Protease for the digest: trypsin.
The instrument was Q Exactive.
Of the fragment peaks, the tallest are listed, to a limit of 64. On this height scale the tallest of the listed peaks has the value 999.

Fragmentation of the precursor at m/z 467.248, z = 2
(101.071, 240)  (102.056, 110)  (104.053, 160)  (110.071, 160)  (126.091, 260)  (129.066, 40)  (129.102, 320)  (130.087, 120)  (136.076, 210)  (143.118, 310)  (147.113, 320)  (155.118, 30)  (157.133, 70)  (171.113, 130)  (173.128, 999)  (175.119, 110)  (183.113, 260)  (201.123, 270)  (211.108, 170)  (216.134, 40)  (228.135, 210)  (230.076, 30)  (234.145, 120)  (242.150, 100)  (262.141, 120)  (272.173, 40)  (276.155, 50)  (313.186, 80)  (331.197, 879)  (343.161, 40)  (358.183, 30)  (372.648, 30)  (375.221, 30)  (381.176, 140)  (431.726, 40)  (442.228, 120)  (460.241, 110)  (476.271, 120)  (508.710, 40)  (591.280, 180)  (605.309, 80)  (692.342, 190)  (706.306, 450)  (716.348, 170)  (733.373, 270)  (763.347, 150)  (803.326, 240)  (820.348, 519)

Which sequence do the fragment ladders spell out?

From precursor m/z 467.248 and charge 2+, the neutral mass comes to 932.481 Da.

Here is the y series, read from the C-terminus and starting from water plus a proton (19.018):
y1 147.113: +128.095 = K
y2 262.141: +115.028 = D
y3 375.221: +113.080 = L/I
y4 476.271: +101.050 = T
y5 605.309: +129.038 = E
y6 733.373: +128.064 = Q
MH+ minus the last y ion: 200.12 = possibly L/I + S, or T + V (order not shown)

These singly charged ions give only part of the sequence: [200.12]QETLDK. Leu and Ile weigh the same, so both are written L.

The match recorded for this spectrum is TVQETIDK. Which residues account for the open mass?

The gap of 200.12 is TV, calculated 200.116.
The peptide's calculated mass is 932.481 Da.

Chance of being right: 0.99
Identified fragments: 101.07 [imm Q]; 102.06 [imm E]; 129.10 [y1-H2O]; 130.09 [y1-NH3]; 147.11 [y1]; 173.13 [a2]; 183.11 [b2-H2O]; 201.12 [b2]; 262.14 [y2]; 358.18 [y6-H2O(2+)]; 375.22 [y3]; 476.27 [y4]; 605.31 [y5]; 716.35 [y6-NH3]; 733.37 [y6]